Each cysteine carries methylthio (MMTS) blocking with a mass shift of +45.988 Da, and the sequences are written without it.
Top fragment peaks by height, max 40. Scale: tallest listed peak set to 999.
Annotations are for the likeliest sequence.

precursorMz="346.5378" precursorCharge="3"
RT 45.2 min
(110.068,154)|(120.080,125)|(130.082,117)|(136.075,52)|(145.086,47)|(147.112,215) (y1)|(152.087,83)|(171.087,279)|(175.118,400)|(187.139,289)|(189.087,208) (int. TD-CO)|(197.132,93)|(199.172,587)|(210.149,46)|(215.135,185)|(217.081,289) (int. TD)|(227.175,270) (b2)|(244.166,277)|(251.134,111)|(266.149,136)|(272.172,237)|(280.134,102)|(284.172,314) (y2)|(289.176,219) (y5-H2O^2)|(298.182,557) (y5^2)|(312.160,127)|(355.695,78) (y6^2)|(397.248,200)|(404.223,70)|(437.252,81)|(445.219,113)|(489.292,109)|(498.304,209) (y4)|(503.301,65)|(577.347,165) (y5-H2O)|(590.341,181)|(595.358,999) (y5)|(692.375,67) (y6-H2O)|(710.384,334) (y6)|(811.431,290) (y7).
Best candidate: ILTDPTLHK
Certainty: 99%
Could also be: n/a
Modified residues: none
Molecular formula: C47H80N12O14
Theoretical neutral mass: 1036.5917 Da
Error: -0.1 ppm
Backbone bonds with an ion: 6 of 8
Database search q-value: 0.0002
Order taken from the database: T6-L7

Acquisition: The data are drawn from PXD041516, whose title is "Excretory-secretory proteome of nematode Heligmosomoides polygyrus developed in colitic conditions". Taxonomy: Heligmosomoides polygyrus bakeri. Sample details: material: excretory-secretory products; time: L4 stage (6 days post infection). The proteins were cleaved with trypsin. MS used: LTQ Orbitrap Elite.